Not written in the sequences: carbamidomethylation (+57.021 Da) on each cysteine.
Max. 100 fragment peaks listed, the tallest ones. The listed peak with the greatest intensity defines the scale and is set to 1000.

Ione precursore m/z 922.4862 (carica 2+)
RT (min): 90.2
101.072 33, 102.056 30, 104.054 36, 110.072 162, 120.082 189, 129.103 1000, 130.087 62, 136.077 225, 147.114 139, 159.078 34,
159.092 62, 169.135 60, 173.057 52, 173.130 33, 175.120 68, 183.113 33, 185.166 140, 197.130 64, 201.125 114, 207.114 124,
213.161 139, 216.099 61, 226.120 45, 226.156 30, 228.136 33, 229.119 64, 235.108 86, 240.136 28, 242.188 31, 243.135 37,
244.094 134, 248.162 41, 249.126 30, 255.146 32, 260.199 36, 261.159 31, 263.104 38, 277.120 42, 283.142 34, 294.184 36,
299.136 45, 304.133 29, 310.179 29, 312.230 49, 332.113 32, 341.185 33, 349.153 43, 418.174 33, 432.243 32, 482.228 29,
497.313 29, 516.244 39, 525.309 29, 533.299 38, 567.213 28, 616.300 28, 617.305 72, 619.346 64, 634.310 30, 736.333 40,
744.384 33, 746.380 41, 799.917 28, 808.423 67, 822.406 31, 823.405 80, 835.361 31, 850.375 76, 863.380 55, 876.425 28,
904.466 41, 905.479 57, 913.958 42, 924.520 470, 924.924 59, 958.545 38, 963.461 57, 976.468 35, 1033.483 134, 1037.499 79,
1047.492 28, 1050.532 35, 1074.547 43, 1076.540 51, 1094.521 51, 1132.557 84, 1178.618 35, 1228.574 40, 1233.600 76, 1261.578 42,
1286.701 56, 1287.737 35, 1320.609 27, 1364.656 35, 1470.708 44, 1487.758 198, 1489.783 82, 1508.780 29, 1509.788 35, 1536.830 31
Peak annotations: 147.114 y1+ +K; 260.199 y2+ +L; 736.333 y6+; 850.375 y7+ +N; 963.461 y8+ +L; 482.228 y8++; 1076.540 y9+ +L; 1487.758 y13+; 744.384 y13++; 808.423 y14++ +K; 229.119 b2+ +DL; 129.103 y1-H2O+; 130.087 y1-NH3+; 242.188 y2-H2O+; 799.917 y14-NH3++; 201.125 a2+
Proposed sequence: DLKPSNLLLNSNCDLK, probability 99%
Modified residues: only the fixed ones
Formula: C78H134N22O27S
Mass error: +3.7 ppm
Bond coverage: 8 of 15
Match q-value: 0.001
Source protein: Extracellular signal-regulated kinase 1 (CEK1, Q5A1D3)
Residues: 194-209
Precursor neutral mass: 1842.958 Da

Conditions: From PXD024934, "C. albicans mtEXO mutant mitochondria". Sample organism: Candida albicans. Sample details: material: isolated mitochondria; extract: FASP trypsin digest. Enzyme used for proteolysis: trypsin. Acquisition: HCD on LTQ Orbitrap Elite.